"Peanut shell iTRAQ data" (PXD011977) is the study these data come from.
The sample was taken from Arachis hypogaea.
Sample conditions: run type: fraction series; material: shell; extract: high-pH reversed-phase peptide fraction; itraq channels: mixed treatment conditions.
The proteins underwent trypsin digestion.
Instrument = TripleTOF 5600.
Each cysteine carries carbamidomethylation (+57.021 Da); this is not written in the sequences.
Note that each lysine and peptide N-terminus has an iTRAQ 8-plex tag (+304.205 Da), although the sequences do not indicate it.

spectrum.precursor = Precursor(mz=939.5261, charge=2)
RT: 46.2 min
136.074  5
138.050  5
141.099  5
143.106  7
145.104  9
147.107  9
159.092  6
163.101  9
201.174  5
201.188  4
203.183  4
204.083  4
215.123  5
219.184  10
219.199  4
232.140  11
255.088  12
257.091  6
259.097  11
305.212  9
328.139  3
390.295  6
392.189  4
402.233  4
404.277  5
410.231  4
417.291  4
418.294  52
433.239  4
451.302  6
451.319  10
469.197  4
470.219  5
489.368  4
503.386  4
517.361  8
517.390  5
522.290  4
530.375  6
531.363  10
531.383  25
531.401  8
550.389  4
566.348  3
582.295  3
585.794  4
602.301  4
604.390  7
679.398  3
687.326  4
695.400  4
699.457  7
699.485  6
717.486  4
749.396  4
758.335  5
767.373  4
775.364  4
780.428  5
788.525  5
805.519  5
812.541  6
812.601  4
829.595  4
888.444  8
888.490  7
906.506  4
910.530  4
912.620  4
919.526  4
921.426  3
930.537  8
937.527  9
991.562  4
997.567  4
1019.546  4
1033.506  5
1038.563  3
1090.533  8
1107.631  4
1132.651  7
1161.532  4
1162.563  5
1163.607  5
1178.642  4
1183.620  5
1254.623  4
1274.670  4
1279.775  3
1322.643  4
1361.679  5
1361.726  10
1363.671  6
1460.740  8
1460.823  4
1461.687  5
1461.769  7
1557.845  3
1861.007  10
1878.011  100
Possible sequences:
* LVSIASDINGSLGDGR: firm
Modified residues: only the fixed ones
Chemical formula: C72[13C]7H136N23[15N]O28
Monoisotopic mass: 1877.0161 Da
Cleavages seen: 8 of 15
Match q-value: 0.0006
Protein match: E1 ubiquitin-activating enzyme (Ahy_A07g032472, A0A445C6Y4)
Residues: 491-506
Precursor neutral mass: 1877.038 Da
Order not fixed by the main ion series: S6-D7, N9-D14, G15-R16
Fragment annotation:
1878.01,parent
418.29,b1
232.14,y2
305.21,intact tag
1090.53,y11
517.36,b2
1460.74,y15
888.44,y9
604.39,b3
699.46,b4-H2O
390.30,a1
1361.68,y14
758.34,y8-NH3
788.53,b5
1161.53,y12
775.36,y8
489.37,a2
717.49,b4